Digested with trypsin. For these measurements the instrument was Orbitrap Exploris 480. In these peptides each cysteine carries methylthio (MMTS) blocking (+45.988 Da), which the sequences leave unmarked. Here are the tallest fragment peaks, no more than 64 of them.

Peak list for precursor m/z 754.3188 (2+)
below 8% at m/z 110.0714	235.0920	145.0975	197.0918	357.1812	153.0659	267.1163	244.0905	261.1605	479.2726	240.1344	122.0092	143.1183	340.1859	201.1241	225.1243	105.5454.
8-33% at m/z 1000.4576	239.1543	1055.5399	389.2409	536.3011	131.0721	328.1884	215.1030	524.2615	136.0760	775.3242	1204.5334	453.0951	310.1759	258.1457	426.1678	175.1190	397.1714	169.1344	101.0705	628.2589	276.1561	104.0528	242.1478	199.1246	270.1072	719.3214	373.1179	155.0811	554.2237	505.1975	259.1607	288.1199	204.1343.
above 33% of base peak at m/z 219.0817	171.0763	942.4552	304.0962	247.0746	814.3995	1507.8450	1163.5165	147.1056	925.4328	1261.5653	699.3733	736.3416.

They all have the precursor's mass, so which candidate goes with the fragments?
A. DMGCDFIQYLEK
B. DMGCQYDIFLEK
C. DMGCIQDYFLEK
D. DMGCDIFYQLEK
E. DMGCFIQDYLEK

C = DMGCIQDYFLEK. For the b and y ions, the match counts are 8 for A, 9 for B, 12 for C, 8 for D and 8 for E.

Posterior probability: 0.99
Assignments: Q immonium (101.0705), M immonium (104.0528), Y immonium (136.0760), a2 (219.0817), IQ internal (242.1478), b2 (247.0746), y2-H2O (258.1457), FL internal (261.1605), y2 (276.1561), b3 (304.0962), y3 (389.2409), DYF internal (426.1678), b4 (453.0951), y4 (536.3011), QDYF internal (554.2237), y5 (699.3733), y6 (814.3995), y7-NH3 (925.4328), y7 (942.4552), y8 (1055.5399), y9 (1204.5334), y10 (1261.5653)